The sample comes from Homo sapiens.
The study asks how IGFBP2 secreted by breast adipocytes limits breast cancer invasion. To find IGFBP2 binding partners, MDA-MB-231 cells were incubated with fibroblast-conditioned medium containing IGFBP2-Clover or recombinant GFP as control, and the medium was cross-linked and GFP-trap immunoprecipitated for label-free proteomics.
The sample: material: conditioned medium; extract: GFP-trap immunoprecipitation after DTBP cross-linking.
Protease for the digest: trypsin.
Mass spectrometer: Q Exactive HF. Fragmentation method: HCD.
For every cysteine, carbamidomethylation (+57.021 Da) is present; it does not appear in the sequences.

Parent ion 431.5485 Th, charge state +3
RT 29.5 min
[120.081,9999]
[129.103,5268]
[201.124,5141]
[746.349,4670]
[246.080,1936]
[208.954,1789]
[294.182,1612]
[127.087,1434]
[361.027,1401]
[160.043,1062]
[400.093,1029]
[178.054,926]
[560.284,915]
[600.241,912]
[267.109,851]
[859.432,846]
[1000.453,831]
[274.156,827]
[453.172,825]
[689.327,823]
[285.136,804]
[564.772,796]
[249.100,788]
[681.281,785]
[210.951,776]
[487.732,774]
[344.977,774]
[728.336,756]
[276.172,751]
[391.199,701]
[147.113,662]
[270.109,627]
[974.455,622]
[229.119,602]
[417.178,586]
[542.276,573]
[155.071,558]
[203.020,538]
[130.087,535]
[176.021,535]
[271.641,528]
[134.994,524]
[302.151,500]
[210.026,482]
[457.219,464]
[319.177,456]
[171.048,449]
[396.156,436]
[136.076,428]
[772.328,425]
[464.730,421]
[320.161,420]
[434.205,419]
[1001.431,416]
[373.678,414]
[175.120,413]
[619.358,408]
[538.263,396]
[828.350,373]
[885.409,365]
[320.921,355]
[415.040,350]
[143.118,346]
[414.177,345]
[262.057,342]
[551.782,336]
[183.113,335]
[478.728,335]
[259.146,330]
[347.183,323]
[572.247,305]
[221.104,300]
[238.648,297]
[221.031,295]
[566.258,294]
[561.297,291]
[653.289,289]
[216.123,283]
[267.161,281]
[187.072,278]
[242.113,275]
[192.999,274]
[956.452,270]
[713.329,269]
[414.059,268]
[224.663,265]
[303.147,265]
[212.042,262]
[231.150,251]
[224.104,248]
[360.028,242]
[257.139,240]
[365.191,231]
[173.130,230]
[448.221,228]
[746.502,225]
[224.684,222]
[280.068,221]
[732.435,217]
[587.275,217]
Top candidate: [Carbamyl]-FKDLGEEHFK - 85%
Taxon: Bos taurus
Measured neutral mass: 1291.624 Da
Residues the ladder does not order: none
Interpreted peaks: 120.081: immonium F | 129.103: y1-18 | 130.087: y1-17 | 147.113: y1 | 216.123: y3^2 | 271.641: y4-18^2 | 276.172: y2-18 | 294.182: y2 | 302.151: b2-17 | 319.177: b2 | 373.678: y6^2 | 414.177: int EHF | 417.178: b3-17 | 434.205: b3 | 453.172: int GEEH | 478.728: y8-18^2 | 487.732: y8^2 | 542.276: y4-18 | 551.782: y9^2 | 560.284: y4 | 689.327: y5 | 728.336: y6-18 | 746.349: y6 | 859.432: y7 | 956.452: y8-18 | 974.455: y8